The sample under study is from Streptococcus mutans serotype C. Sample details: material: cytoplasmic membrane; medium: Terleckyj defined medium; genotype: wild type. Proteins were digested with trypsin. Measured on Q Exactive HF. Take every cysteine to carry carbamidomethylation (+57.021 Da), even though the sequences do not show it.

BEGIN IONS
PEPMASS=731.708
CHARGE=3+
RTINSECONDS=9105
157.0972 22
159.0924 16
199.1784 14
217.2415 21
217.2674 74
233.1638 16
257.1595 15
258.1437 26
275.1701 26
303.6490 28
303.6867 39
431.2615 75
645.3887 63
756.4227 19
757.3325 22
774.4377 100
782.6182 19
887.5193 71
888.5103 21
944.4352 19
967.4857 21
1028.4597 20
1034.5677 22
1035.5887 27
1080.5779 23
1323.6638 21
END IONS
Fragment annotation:
- 275.1701: y2 +QK
- 431.2615: y4 +GV
- 645.3887: y6 +TL
- 774.4377: y7 +E
- 887.5193: y8 +L
- 1034.5677: y9 +F
- 157.0972: b2 +GV
- 757.3325: b7
- 257.1595: y2-H2O
- 258.1437: y2-NH3
- 756.4227: y7-H2O
Suggested sequence: GVDEENIIASMFLETLGVQK
Probability: 90%
Modifications: none
Formula: C96H157N23O33S
Share of listed intensity explained: 55%
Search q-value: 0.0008
Measured neutral mass: 2192.102 Da
Specificity: one end was not made by the enzyme
Residues the ladder does not order: G1-V2, D3-I7, I8-M11, T15-L16, G17-V18, Q19-K20